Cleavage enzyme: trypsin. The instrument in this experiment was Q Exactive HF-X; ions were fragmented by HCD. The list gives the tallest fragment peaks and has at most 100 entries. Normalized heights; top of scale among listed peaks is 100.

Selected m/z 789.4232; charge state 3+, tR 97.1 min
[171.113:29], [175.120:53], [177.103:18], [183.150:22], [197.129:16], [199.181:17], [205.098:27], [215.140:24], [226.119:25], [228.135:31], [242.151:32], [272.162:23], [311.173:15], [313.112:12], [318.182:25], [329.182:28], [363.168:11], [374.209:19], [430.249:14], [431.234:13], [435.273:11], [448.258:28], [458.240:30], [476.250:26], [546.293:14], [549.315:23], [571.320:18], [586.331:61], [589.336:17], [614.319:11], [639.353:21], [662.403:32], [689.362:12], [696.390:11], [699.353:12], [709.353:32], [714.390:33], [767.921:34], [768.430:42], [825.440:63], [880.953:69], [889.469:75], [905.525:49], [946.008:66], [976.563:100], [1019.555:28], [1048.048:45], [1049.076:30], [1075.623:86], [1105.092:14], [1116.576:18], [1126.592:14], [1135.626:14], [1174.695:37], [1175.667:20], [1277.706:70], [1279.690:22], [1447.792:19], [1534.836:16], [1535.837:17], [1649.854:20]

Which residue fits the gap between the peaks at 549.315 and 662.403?
The step is 113.088; leucine or isoleucine (L/I) has residue mass 113.084 and matches it.

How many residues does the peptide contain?
The peptide is 22 residues long.

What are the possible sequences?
{"TGLGFLQDSGLCVVADKLNFLR": "firm, 99%"}

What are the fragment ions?
y8	976.56
y9	1075.62
y16²⁺	889.47
y11	1277.71
y16-NH3²⁺	880.95
y17²⁺	946.01
y15²⁺	825.44
y1	175.12
y7	905.53
y19²⁺	1048.05
y10	1174.70
y14²⁺	767.92
int LQ	242.15
y5	662.40
int LN	228.14
b5-H2O	458.24
int GL	171.11
b4	329.18
a5	448.26
y18²⁺	1019.56
int GF	205.10
b5	476.25
int LGF	318.18
y4	549.32
b3	272.16
y11²⁺	639.35
y15	1649.85
y13	1447.79
b6-H2O	571.32
int GF-CO	177.10
y14 isotope	1535.84
b6	589.34
y14	1534.84
b4-H2O	311.17
y3	435.27

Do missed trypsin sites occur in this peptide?
The sequence shows 1: after K17.